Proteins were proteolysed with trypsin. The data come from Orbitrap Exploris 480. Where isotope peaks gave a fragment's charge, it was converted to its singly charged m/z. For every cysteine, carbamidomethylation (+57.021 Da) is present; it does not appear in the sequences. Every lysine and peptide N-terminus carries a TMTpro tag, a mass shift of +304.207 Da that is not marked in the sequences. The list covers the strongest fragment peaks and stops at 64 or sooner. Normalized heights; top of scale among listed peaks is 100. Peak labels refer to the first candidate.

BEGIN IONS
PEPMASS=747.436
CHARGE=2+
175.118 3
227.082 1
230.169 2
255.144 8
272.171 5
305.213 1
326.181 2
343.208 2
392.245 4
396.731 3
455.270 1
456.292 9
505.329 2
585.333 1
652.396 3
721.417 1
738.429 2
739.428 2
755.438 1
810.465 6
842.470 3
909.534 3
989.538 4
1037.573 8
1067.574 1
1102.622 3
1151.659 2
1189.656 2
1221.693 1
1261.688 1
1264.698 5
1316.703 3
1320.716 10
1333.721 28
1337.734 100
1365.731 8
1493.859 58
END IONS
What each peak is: precursor+ at 1493.859; y(4)+ at 456.292; y(2)-NH3+ at 255.144; b(5)+ at 810.465; y(2)+ at 272.171; b(1)+ at 392.245; y(9)+ at 989.538; y(8)+ at 842.470; b(6)+ at 909.534; y(10)+ at 1102.622; y(1)+ at 175.118; b(3)+ at 652.396; b(2)+ at 505.329; y(3)+ at 343.208; b(4)+ at 739.428; b(8)+ at 1151.659; precursor-H2O++ at 738.429; y(3)-NH3+ at 326.181; whole tag at 305.213; y(7)+ at 755.438; y(5)+ at 585.333; b(4)-H2O+ at 721.417
Assignment: SLFSAVELAPR (prob. 0.99)
Calculated mass: 1492.8574 Da; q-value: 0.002; Precursor neutral mass: 1492.857 Da